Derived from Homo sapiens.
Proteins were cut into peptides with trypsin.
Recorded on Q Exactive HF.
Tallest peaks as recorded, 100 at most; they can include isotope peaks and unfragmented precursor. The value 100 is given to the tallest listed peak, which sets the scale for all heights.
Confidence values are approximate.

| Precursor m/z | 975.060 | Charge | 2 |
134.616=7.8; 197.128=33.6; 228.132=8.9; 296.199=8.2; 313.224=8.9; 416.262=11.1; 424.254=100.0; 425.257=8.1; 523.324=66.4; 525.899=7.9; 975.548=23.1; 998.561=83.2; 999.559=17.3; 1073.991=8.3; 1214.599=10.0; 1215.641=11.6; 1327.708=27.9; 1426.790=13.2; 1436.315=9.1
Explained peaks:
197.128: b2
228.132: VQ internal
296.199: b3
416.262: y3
424.254: b4
425.257: b4 isotope
523.324: b5
998.561: y8
999.559: y8 isotope
1426.790: y12
Peptide call: (+26)-LGVQVVITDPEKLDQIR - toss-up
Precursor neutral mass: 1948.105 Da